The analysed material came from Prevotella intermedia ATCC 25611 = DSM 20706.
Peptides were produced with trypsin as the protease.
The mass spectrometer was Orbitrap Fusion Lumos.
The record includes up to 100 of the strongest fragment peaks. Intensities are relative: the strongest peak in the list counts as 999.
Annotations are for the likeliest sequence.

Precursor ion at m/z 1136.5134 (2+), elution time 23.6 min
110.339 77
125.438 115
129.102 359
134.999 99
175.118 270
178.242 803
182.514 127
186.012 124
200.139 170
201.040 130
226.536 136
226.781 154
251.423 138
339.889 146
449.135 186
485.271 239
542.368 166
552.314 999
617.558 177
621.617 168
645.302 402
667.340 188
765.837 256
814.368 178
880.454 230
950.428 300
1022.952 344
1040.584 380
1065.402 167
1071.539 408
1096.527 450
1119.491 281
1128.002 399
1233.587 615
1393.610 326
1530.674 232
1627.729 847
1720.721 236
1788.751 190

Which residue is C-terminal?
R, that is, arginine.

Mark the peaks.
y1 +R at 175.118; y4 +YLT at 552.314; y5 +D at 667.340; y7 +NV at 880.454; y9 +SE at 1096.527; y10 +H at 1233.587; y11 +C(+57.02) at 1393.610; y12 +H at 1530.674; y12++ at 765.837; y13 +P at 1627.729; y13++ at 814.368; y16++ +KEC(+57.02) at 1022.952; b4 at 485.271; b5 +C(+57.02) at 645.302; b14 at 1720.721; a2 at 200.139; precursor-NH3++ at 1128.002

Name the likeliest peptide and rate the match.
NLKEC(+57.02)PHC(+57.02)HSENVDYLTR (prob. 0.99)